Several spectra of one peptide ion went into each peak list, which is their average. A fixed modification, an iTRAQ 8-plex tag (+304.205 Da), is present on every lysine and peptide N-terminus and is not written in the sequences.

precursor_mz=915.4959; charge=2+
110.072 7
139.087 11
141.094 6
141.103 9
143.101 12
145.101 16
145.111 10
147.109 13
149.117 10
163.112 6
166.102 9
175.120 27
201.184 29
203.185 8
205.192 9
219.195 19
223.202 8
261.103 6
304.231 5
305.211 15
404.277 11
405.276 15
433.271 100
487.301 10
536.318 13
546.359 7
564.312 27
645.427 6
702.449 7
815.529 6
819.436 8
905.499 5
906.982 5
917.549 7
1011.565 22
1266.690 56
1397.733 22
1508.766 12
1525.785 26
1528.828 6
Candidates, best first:
- QMPSAPQGLEQLAR [fairly confident]
Mods: only the fixed ones
Molecular formula: C71[13C]7H132N23[15N]O24S
Share of listed intensity explained: 53%
Protein: Thiamine-phosphate synthase (thiE, P30137)
Residues: 138-151
Organism: Escherichia coli
Stretches of unproven order: P3-A5, P6-E10, Q11-A13
Fragment ions: {"433.271": "b1", "1266.690": "y12", "175.120": "y1", "564.312": "b2", "1011.565": "y9", "1397.733": "y13", "405.276": "a1", "305.211": "tag ion", "536.318": "a2", "487.301": "y4", "819.436": "b5", "906.982": "p-17(2+)"}

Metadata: The specimen is from Escherichia coli. The experiment used HCD for fragmentation.